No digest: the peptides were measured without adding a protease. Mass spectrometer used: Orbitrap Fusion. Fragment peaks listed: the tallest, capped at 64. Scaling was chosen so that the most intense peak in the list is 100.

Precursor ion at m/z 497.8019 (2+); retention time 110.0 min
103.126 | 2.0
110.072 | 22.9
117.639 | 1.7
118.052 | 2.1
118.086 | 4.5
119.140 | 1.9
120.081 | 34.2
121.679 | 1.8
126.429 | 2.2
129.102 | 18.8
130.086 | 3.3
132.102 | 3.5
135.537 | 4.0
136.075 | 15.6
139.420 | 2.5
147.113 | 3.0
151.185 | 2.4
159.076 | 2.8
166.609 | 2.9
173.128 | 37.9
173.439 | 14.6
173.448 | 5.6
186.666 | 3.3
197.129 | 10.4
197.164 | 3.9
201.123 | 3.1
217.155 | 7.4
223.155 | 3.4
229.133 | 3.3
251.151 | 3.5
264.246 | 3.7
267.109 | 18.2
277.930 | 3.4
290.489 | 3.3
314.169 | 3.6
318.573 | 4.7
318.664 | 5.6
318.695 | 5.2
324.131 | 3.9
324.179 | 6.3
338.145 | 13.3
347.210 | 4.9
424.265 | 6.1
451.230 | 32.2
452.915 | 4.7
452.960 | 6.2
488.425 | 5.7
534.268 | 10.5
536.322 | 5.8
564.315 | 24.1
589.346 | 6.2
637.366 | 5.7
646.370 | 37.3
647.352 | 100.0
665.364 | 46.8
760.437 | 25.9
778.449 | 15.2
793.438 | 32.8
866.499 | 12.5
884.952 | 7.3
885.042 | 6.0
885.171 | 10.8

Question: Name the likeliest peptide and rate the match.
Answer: HEALLTLVV (99%)

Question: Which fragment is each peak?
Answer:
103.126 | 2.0 ?
110.072 | 22.9 imm(H)
117.639 | 1.7 ?
118.052 | 2.1 ?
118.086 | 4.5 y1
119.140 | 1.9 ?
120.081 | 34.2 ?
121.679 | 1.8 ?
126.429 | 2.2 ?
129.102 | 18.8 ?
130.086 | 3.3 ?
132.102 | 3.5 ?
135.537 | 4.0 ?
136.075 | 15.6 ?
139.420 | 2.5 ?
147.113 | 3.0 ?
151.185 | 2.4 ?
159.076 | 2.8 ?
166.609 | 2.9 ?
173.128 | 37.9 ?
173.439 | 14.6 ?
173.448 | 5.6 ?
186.666 | 3.3 ?
197.129 | 10.4 ?
197.164 | 3.9 ?
201.123 | 3.1 ?
217.155 | 7.4 y2
223.155 | 3.4 ?
229.133 | 3.3 ?
251.151 | 3.5 ?
264.246 | 3.7 ?
267.109 | 18.2 b2
277.930 | 3.4 ?
290.489 | 3.3 ?
314.169 | 3.6 internal EAL
318.573 | 4.7 ?
318.664 | 5.6 ?
318.695 | 5.2 ?
324.131 | 3.9 ?
324.179 | 6.3 b6-H2O^2
338.145 | 13.3 b3
347.210 | 4.9 ?
424.265 | 6.1 ?
451.230 | 32.2 b4
452.915 | 4.7 ?
452.960 | 6.2 ?
488.425 | 5.7 ?
534.268 | 10.5 ?
536.322 | 5.8 a5
564.315 | 24.1 b5
589.346 | 6.2 ?
637.366 | 5.7 a6
646.370 | 37.3 ?
647.352 | 100.0 b6-H2O
665.364 | 46.8 b6
760.437 | 25.9 b7-H2O
778.449 | 15.2 b7
793.438 | 32.8 ?
866.499 | 12.5 ?
884.952 | 7.3 ?
885.042 | 6.0 ?
885.171 | 10.8 ?

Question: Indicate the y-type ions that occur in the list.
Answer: y1 and y2.

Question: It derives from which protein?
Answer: Integrin alpha-3 (ITGA3, P26006), residues 671 to 679.